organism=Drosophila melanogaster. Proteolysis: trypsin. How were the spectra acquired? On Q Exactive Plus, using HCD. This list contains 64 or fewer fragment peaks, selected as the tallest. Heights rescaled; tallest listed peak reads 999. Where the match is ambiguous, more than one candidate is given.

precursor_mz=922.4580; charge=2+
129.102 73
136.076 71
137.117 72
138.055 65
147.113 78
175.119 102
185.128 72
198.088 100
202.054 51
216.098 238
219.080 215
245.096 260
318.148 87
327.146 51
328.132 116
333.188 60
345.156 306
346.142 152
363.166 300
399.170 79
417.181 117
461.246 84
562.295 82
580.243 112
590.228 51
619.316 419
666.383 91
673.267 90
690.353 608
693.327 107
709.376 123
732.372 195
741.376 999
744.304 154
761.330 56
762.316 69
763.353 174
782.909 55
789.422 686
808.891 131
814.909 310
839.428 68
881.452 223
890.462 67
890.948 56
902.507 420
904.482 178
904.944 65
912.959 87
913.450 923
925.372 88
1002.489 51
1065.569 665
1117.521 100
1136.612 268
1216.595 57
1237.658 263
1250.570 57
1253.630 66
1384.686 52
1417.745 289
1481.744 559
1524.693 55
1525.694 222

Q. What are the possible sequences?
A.
1. QSFPM[Oxidation]TAYIVAGTQASR (0.99)

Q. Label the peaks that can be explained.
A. imm(Y) = 136.08; y1 = 175.12; b2-H2O = 198.09; b2 = 216.10; internal PM[Oxidation] = 245.10; y3 = 333.19; b3-H2O = 345.16; b3-NH3 = 346.14; b3 = 363.17; internal PM[Oxidation]TA = 417.18; y4 = 461.25; y5 = 562.30; internal PM[Oxidation]TAY = 580.24; b5-NH3 = 590.23; y6 = 619.32; y7 = 690.35; internal PM[Oxidation]TAYI = 693.33; y14-CH4SO²⁺ = 709.38; y14-H2O²⁺ = 732.37; y14²⁺ = 741.38; b7-H2O = 761.33; b7-NH3 = 762.32; y15-CH4SO²⁺ = 782.91; y8 = 789.42; y15²⁺ = 814.91; p-CH4SO²⁺ = 890.46; y9 = 902.51; p-H2O²⁺ = 913.45; b8-NH3 = 925.37; y10 = 1065.57; y11 = 1136.61; y12 = 1237.66; y13 = 1384.69; y14-CH4SO = 1417.75; y14 = 1481.74

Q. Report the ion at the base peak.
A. m/z 741.376 is assigned as y14²⁺, that is, the last 14 residues (PMTAYIVAGTQASR), charge 2+.

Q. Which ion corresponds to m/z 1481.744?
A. m/z 1481.744 is assigned as y14, that is, the last 14 residues (PMTAYIVAGTQASR), charge 1+.